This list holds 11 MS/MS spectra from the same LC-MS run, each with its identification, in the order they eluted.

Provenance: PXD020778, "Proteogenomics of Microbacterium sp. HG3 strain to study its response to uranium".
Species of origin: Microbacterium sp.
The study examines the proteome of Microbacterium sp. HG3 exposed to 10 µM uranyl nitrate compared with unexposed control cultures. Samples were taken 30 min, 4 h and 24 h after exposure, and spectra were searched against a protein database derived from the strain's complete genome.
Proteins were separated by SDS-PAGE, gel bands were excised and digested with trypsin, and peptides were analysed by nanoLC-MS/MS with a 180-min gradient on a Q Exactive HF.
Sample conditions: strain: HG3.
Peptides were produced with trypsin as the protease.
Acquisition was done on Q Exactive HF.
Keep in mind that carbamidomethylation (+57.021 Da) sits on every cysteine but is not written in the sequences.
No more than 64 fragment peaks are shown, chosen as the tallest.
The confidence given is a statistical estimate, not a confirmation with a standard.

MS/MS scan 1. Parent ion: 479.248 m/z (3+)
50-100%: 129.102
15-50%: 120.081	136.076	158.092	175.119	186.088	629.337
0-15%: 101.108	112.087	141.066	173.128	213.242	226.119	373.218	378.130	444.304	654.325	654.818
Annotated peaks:
m/z 175.119: y1 +R
m/z 444.304: y3 +RI
m/z 373.218: y6^2 +VSD
m/z 654.325: y11^2
m/z 158.092: y1-NH3
m/z 629.337: y5-NH3
m/z 226.119: b2-NH3
m/z 101.108: a1
m/z 186.088: internal NA
m/z 378.130: internal DFD
m/z 112.087: imm(R-NH3)
m/z 120.081: imm(F)
Rank 1: KNADFDVSDRIR 0.90
Share of listed intensity explained: 55%
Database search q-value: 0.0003
Observed mass: 1434.722 Da
Order taken from the database: N2-D6, V7-D9, R10-I11

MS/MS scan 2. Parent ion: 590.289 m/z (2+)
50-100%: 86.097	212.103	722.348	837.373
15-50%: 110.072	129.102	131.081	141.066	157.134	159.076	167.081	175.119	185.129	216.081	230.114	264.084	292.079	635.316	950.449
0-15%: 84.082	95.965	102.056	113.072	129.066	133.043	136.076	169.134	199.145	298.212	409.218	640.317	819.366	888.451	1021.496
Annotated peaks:
m/z 175.119: y1 +R
m/z 409.218: y3 +AY
m/z 635.316: y5 +PE
m/z 722.348: y6 +S
m/z 837.373: y7 +D
m/z 1021.496: y9 +AL
m/z 159.076: b2 +GT
m/z 230.114: b3 +A
m/z 819.366: y7-H2O
m/z 141.066: b2-H2O
m/z 212.103: b3-H2O
m/z 131.081: a2
m/z 157.134: internal AL-CO
m/z 185.129: internal AL
m/z 86.097: imm(L/I)
m/z 102.056: imm(E)
m/z 136.076: imm(Y)
Rank 1: GTALDSPEAYR 0.99
Share of listed intensity explained: 74%
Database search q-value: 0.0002
Observed mass: 1178.563 Da
Order taken from the database: G1-T2, P7-E8, A9-Y10

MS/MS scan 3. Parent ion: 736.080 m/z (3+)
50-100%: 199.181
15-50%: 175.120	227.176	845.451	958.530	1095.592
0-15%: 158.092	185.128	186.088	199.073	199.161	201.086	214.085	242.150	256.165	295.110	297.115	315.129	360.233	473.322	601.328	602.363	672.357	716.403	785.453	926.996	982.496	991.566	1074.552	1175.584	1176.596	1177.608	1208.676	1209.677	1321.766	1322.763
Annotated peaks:
m/z 175.120: y1 +R
m/z 360.233: y3 +GK
m/z 473.322: y4 +L
m/z 602.363: y5 +E
m/z 716.403: y6 +N
m/z 845.451: y7 +E
m/z 958.530: y8 +L
m/z 1095.592: y9 +H
m/z 1208.676: y10 +L
m/z 1321.766: y11 +L
m/z 227.176: b2 +LL
m/z 158.092: y1-NH3
m/z 199.181: a2
m/z 186.088: internal QG
m/z 242.150: internal LQ
m/z 315.129: internal QGE
m/z 1209.677: y10 iso1
m/z 1322.763: y11 iso1
Rank 1: LLQGESEKLLHLENELGKR 0.99
Share of listed intensity explained: 80%
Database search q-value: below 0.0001
Observed mass: 2205.218 Da
Order taken from the database: Q3-K8, G17-K18

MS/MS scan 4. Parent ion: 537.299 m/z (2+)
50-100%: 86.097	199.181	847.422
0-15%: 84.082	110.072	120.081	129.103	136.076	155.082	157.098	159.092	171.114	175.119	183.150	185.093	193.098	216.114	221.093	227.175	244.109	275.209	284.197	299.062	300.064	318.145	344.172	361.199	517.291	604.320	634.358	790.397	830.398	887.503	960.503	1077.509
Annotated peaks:
m/z 175.119: y1 +R
m/z 361.199: y2 +W
m/z 517.291: y4 +GV
m/z 604.320: y5 +S
m/z 790.397: y6 +W
m/z 847.422: y7 +G
m/z 960.503: y8 +I
m/z 227.175: b2 +II
m/z 284.197: b3 +G
m/z 344.172: y2-NH3
m/z 830.398: y7-NH3
m/z 199.181: a2
m/z 129.103: internal GV-CO
m/z 157.098: internal GV
m/z 171.114: internal IG
m/z 216.114: internal GW-CO
m/z 244.109: internal GW
m/z 86.097: imm(L/I)
m/z 159.092: imm(W)
Rank 1: IIGWSGVWR 0.99
Share of listed intensity explained: 83%
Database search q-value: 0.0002
Observed mass: 1072.583 Da
Order taken from the database: G6-V7

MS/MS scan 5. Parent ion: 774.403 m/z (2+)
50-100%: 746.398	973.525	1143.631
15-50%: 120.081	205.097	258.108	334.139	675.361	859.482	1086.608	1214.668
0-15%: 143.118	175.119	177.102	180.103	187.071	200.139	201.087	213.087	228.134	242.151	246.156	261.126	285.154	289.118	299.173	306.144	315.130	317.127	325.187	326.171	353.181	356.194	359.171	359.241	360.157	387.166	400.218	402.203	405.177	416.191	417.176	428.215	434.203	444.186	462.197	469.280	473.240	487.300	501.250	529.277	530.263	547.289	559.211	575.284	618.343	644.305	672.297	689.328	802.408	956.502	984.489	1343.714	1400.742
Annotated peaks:
m/z 175.119: y1 +R
m/z 246.156: y2 +A
m/z 359.241: y3 +I
m/z 487.300: y4 +Q
m/z 618.343: y5 +M
m/z 675.361: y6 +G
m/z 746.398: y7 +A
m/z 859.482: y8 +I
m/z 973.525: y9 +N
m/z 1086.608: y10 +I
m/z 1143.631: y11 +G
m/z 1214.668: y12 +A
m/z 1343.714: y13 +E
m/z 1400.742: y14 +G
m/z 205.097: b2 +FG
m/z 334.139: b3 +E
m/z 405.177: b4 +A
m/z 462.197: b5 +G
m/z 575.284: b6 +I
m/z 689.328: b7 +N
m/z 802.408: b8 +I
m/z 956.502: y9-NH3
m/z 387.166: b4-H2O
m/z 444.186: b5-H2O
m/z 672.297: b7-NH3
m/z 177.102: a2
m/z 306.144: a3
m/z 434.203: a5
m/z 547.289: a6
m/z 187.071: internal GE
m/z 200.139: internal IN-CO
m/z 201.087: internal EA
m/z 228.134: internal IN
m/z 242.151: internal QI
m/z 258.108: internal GEA
m/z 285.154: internal GIN
m/z 299.173: internal NIA
m/z 315.130: internal GEAG
m/z 317.127: internal GMQ
m/z 356.194: internal AGIN
m/z 120.081: imm(F)
Rank 1: FGEAGINIAGMQIAR 0.99
Share of listed intensity explained: 88%
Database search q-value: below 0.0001
Observed mass: 1546.791 Da
Order taken from the database: none

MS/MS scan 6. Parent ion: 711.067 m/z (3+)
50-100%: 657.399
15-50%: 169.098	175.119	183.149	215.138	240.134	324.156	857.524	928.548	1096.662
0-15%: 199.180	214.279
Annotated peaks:
m/z 175.119: y1 +R
m/z 657.399: y6
m/z 857.524: y8 +SI
m/z 928.548: y9 +A
m/z 1096.662: y11 +PA
m/z 240.134: b2-H2O
m/z 169.098: b3-H2O^2
m/z 324.156: internal PPE
Rank 1: EKPIPFPPEPAASIGVNLVR 0.90
Share of listed intensity explained: 78%
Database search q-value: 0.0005
Observed mass: 2130.179 Da
Order taken from the database: E1-E9, P10-A11, S13-I14, G15-V19

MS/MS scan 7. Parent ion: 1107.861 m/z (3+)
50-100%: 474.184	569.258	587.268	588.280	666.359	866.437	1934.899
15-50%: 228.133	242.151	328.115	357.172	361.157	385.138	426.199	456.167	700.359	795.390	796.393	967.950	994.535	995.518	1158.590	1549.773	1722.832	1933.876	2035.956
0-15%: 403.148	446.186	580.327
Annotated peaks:
m/z 666.359: y6
m/z 795.390: y7 +E
m/z 866.437: y8 +A
m/z 994.535: y9 +K
m/z 1549.773: y13
m/z 1933.876: y17
m/z 403.148: b4
m/z 474.184: b5 +A
m/z 587.268: b6 +L
m/z 700.359: b7 +L
m/z 328.115: b3-H2O
m/z 385.138: b4-H2O
m/z 456.167: b5-H2O
m/z 569.258: b6-H2O
m/z 796.393: b8-H2O
m/z 446.186: a5
m/z 228.133: internal LN
m/z 242.151: internal GAL
m/z 361.157: internal M[Oxidation]NV
Rank 1: DTEGALLNLM[Oxidation]NVTPDGDYQTYKAESGAYIR 0.90
Share of listed intensity explained: 69%
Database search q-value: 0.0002
Observed mass: 3320.561 Da
Order taken from the database: D1-G4, N8-T13, P14-D17, Y18-Y21, S25-R30

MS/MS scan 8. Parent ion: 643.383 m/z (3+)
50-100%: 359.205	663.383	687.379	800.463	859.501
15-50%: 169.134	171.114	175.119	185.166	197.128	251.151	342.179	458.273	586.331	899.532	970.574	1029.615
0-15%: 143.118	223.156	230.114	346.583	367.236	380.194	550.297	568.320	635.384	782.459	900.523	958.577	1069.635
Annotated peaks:
m/z 175.119: y1 +R
m/z 359.205: y3 +PS
m/z 458.273: y4 +V
m/z 586.331: y5 +Q
m/z 687.379: y6 +T
m/z 800.463: y7 +L
m/z 899.532: y8 +V
m/z 970.574: y9 +A
m/z 1069.635: y10 +V
m/z 251.151: b2 +LH
m/z 380.194: b3 +E
m/z 550.297: b5 +LG
m/z 663.383: b6 +L
m/z 859.501: b8 +PV
m/z 958.577: b9 +V
m/z 1029.615: b10 +A
m/z 342.179: y3-NH3
m/z 568.320: y5-H2O
m/z 782.459: y7-H2O
m/z 223.156: a2
m/z 635.384: a6
m/z 143.118: internal LG-CO
m/z 169.134: internal PV-CO
m/z 171.114: internal LG
m/z 197.128: internal PV
m/z 230.114: internal TQ
m/z 367.236: internal GLPV
Rank 1: LHELGLPVVAVLTQVPSR 0.99
Share of listed intensity explained: 95%
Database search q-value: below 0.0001
Observed mass: 1927.127 Da
Order taken from the database: L1-H2, L4-G5, P7-V8, P16-S17

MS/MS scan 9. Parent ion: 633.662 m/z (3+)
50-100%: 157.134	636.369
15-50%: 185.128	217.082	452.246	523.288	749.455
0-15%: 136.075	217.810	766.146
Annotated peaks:
m/z 452.246: y4
m/z 523.288: y5 +A
m/z 636.369: y6 +L
m/z 749.455: y7 +L
m/z 185.128: b2 +AL
m/z 157.134: a2
m/z 217.082: internal SE
m/z 136.075: imm(Y)
Rank 1: ALDSEGFTDTLLLAYAAK 0.90
Share of listed intensity explained: 91%
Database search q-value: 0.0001
Observed mass: 1897.964 Da
Order taken from the database: A1-L2, D3-L11, Y15-K18

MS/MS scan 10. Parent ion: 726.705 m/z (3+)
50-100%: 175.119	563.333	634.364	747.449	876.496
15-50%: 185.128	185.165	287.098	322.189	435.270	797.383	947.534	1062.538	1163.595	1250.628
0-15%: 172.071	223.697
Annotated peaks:
m/z 175.119: y1 +R
m/z 322.189: y2 +F
m/z 435.270: y3 +I
m/z 563.333: y4 +Q
m/z 634.364: y5 +A
m/z 747.449: y6 +L
m/z 876.496: y7 +E
m/z 947.534: y8 +A
m/z 1062.538: y9 +D
m/z 1163.595: y10 +T
m/z 1250.628: y11 +S
m/z 172.071: b2 +NG
m/z 287.098: b3 +D
m/z 797.383: b9-H2O
m/z 185.128: internal IA
Rank 1: NGDAATTIALSTDAELAQIFR 0.99
Share of listed intensity explained: 95%
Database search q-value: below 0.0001
Observed mass: 2177.093 Da
Order taken from the database: N1-G2, A4-L10

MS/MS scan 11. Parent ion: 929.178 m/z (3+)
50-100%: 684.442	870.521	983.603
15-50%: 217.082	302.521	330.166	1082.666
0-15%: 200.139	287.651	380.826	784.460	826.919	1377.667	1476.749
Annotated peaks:
m/z 684.442: y6
m/z 870.521: y7 +W
m/z 983.603: y8 +I
m/z 1082.666: y9 +V
m/z 217.082: b2 +SE
m/z 330.166: b3 +L
m/z 1377.667: b13
Rank 1: SELFSVDSLRDAGVNLVIWPVSLLR 0.90
Share of listed intensity explained: 85%
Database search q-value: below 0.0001
Observed mass: 2784.512 Da
Order taken from the database: S1-E2, F4-G13, V14-L16, P20-R25